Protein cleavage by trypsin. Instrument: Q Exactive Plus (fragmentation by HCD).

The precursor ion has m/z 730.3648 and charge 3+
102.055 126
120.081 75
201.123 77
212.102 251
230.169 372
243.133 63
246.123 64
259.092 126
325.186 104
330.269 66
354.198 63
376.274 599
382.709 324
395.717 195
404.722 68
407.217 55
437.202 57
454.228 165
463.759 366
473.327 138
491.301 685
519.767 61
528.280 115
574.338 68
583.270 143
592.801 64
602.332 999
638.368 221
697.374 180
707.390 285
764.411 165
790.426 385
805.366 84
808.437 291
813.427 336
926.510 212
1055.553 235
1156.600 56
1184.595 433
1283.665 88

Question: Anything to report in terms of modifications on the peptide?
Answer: Yes. To report: acetylation on the N-terminus, a TMT 6/10/11-plex tag on K3, phosphorylation on S11 and a TMT 6/10/11-plex tag on K14.

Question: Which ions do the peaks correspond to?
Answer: 376.274 = y1; 491.301 = y2; 638.368 = y3; 805.366 = y4; 602.332 = b3; 813.427 = b5; 407.217 = b5 2+; 926.510 = b6; 463.759 = b6 2+; 1055.553 = b7; 528.280 = b7 2+; 1184.595 = b8; 592.801 = b8 2+; 1283.665 = b9; 707.390 = y4-H3PO4; 354.198 = y4-H3PO4 2+; 808.437 = y5-H3PO4; 404.722 = y5-H3PO4 2+; 519.767 = b7-NH3 2+; 102.055 = a1; 574.338 = a3; 1156.600 = a8; 201.123 = int(VT); 212.102 = int(PN); 243.133 = int(LE); 259.092 = int(EE); 325.186 = int(PNL); 454.228 = int(PNLE); 583.270 = int(PNLEE); 120.081 = immonium F; 230.169 = tag ion

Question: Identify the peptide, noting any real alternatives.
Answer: (+42.01)-SDK(+229.16)PNLEEVTS(+79.97)FDK(+229.16)
Confidence: very high
Other candidates: none

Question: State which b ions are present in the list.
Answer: b3, b5, b6, b7, b8 and b9.

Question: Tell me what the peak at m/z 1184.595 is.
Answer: m/z 1184.595 is identified as b8, representing the first 8 residues (SDKPNLEE), charge 1+.

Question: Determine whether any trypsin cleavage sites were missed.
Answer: None present.

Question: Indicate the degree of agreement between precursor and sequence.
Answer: The m/z calculates to 730.3642, so the error is +0.9 ppm.